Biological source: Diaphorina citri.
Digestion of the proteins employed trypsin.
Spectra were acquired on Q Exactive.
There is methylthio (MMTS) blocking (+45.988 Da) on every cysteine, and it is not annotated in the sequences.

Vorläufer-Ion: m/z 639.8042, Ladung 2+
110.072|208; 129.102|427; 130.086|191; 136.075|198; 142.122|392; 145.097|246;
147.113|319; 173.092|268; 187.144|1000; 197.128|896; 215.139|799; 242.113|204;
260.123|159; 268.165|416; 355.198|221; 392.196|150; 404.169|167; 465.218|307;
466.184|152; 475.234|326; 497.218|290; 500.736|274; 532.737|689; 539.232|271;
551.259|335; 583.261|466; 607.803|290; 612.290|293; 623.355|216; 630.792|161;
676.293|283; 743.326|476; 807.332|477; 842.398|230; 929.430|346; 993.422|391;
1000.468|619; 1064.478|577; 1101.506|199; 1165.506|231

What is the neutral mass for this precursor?
Neutral mass = 2 × (m/z − 1.00728) = 1277.594 Da.

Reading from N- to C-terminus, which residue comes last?
K, that is, lysine.

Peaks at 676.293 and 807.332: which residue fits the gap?
Delta = 131.039; match: methionine (M) (residue mass 131.040).

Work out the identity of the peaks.
- 187.144: a2
- 197.128: b2-H2O
- 215.139: b2
- 532.737: y10^2
- 1000.468: y10-CH4SO
- 807.332: y7
- 583.261: y11^2
- 129.102: y1-H2O
- 268.165: b3-H2O
- 993.422: y9
- 929.430: y9-CH4SO
- 551.259: y11-CH4SO^2
- 475.234: y5-CH4SO
- 147.113: y1
- 465.218: y9-CH4SO^2
- 612.290: y6-CH4SO
- 497.218: y9^2
- 607.803: p-CH4SO^2
- 676.293: y6
- 500.736: y10-CH4SO^2
- 539.232: y5
- 173.092: int. TA
- 145.097: int. TA-CO
- 1165.506: y11
- 842.398: y8-CH4SO
- 355.198: b4-H2O
- 110.072: immonium H
- 242.113: int. TAS-H2O
- 130.086: y1-NH3
- 404.169: y7^2
- 630.792: p-H2O^2
- 260.123: int. TAS
- 392.196: y4

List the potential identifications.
{"ITASVMHM(+15.99)GGMK": "almost certain, 98%"}

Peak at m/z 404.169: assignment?
The peak at m/z 404.169 is the ion y7^2, which here means the last 7 residues (MHMGGMK), charge 2+.

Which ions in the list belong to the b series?
b2.

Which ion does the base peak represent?
The peak at m/z 187.144 comes from a2, that is, the first 2 residues (IT), charge 1+, minus CO.